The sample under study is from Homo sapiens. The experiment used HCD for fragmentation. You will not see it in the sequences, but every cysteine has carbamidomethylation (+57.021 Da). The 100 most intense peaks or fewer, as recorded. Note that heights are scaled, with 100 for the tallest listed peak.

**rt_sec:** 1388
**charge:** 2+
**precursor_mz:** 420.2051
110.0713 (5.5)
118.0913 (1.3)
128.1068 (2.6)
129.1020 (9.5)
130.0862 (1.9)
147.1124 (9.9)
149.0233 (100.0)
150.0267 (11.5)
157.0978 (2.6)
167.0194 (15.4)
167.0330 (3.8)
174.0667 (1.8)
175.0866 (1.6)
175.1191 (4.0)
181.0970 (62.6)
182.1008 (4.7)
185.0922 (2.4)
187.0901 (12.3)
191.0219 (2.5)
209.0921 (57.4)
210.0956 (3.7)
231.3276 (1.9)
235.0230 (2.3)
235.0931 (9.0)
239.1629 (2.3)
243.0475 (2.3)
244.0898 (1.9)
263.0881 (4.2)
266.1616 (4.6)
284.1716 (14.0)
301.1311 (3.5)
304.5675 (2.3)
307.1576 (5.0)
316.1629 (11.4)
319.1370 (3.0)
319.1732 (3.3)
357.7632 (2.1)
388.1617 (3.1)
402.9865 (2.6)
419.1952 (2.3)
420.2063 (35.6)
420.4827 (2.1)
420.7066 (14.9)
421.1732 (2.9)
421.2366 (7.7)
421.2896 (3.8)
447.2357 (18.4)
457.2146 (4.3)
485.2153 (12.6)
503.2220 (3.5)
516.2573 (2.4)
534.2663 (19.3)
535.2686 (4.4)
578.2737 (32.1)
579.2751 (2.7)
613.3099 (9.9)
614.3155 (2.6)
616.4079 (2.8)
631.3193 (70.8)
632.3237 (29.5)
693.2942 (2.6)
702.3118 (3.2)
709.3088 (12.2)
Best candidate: [-17.0265]-QPPSYHK (prob. 99%)
Calculated monoisotopic mass: 838.3974 Da; Intensity explained: 61%; Source protein: Golgi reassembly-stacking protein 1 (GORASP1, Q9BQQ3); Measured neutral mass: 838.396 Da; Order not shown by the fragments: Q1-P2
Peaks accounted for: 631.3193: y5, 181.0970: a2, 209.0921: b2, 420.2063: parent++, 632.3237: y5 13C, 534.2663: y4, 447.2357: y3, 420.7066: parent++ 13C, 284.1716: y2, 485.2153: int(PSYH), 316.1629: y5++, 613.3099: y5-H2O, 147.1124: y1, 129.1020: y1-H2O, 110.0713: H immonium, 307.1576: y5-H2O++, 182.1008: a2 13C, 266.1616: y2-H2O, 535.2686: y4 13C, 210.0956: b2 13C, 301.1311: int(YH), 388.1617: int(SYH), 693.2942: b6, 614.3155: y5-H2O 13C, 157.0978: int(PS-CO), 185.0922: int(PS), 516.2573: y4-H2O, 130.0862: y1-NH3